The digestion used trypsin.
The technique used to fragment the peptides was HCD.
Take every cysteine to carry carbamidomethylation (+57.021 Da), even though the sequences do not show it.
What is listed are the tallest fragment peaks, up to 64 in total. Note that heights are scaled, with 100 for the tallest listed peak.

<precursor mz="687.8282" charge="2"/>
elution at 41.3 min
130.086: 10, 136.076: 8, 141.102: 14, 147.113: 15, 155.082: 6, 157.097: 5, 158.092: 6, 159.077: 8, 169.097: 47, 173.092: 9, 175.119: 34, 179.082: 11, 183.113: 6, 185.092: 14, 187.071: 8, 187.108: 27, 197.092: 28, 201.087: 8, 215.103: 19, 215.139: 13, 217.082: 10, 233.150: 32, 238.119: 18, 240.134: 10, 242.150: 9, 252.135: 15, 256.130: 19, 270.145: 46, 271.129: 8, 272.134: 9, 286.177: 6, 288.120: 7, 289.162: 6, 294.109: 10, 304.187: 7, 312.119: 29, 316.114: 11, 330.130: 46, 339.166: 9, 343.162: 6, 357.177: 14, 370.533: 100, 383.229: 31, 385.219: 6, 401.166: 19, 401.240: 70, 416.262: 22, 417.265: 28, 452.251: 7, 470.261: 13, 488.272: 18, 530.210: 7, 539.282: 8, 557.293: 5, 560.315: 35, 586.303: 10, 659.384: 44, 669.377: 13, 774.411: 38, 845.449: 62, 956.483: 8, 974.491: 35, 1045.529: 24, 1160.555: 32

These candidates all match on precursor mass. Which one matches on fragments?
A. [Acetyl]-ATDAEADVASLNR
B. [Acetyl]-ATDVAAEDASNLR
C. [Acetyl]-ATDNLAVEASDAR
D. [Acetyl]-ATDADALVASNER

A, namely [Acetyl]-ATDAEADVASLNR. Tally of matched b and y ions: 13 for A, 6 for B, 5 for C and 7 for D.

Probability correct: 0.99
Marked peaks: y8 = 845.449, b3 = 330.130, y6 = 659.384, y7 = 774.411, y9 = 974.491, y5 = 560.315, y1 = 175.119, y11 = 1160.555, b3-H2O = 312.119, b2-H2O = 197.092, a2 = 187.108, y10 = 1045.529, b4 = 401.166, b2 = 215.103, internal-ADVA = 357.177, internal-DAE = 316.114, internal-TD = 217.082, internal-AE-CO = 173.092, y2-NH3 = 272.134, internal-DA = 187.071, internal-AS = 159.077, internal-AE = 201.087, y9-H2O = 956.483, internal-TDA = 288.120, b5 = 530.210, y3-NH3 = 385.219, y1-NH3 = 158.092, y2 = 289.162